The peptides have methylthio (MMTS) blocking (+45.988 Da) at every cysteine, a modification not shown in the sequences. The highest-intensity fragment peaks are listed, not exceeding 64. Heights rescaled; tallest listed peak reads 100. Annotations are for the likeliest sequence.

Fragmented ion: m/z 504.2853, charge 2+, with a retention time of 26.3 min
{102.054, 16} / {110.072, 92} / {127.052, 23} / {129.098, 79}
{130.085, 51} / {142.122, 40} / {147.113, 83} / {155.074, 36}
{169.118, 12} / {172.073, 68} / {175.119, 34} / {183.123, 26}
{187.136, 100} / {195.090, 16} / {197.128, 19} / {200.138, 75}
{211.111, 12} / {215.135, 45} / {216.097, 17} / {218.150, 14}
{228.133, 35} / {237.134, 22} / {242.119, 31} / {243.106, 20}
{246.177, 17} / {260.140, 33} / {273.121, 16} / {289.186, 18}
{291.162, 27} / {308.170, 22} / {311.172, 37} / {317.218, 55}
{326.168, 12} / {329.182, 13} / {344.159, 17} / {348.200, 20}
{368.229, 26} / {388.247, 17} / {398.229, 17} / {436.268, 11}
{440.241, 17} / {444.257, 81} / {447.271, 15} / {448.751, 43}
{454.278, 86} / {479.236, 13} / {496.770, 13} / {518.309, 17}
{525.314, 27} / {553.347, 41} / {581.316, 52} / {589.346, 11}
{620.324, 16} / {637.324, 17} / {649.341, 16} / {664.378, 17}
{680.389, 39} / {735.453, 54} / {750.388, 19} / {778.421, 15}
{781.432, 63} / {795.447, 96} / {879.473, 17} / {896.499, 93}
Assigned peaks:
147.113	y1
218.150	y2
289.186	y3
525.314	y5
735.453	y7
368.229	y7^2
172.073	b2
273.121	b3
620.324	b6
130.085	y1-17
200.138	y2-18
308.170	int. HVA
447.271	int. PLHV
518.309	int. PLHVA
589.346	int. PLHVAA
110.072	immonium H
Leading candidate: GNTPLHVAAK
Confidence: very high
Chemical formula: C44H74N14O13 | Calculated monoisotopic mass: 1006.5560 Da | Share of listed intensity explained: 28% | Bonds covered: 7 of 9 | Residues whose order the peaks leave open: G1-N2, P4-L5

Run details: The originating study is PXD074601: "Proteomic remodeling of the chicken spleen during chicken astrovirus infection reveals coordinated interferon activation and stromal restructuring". The sample was sourced from Gallus gallus. Sample details: strain: specific-pathogen-free White Leghorn; material: spleen; time: 4 days post-infection. Enzyme: trypsin. Instrument | Q Exactive.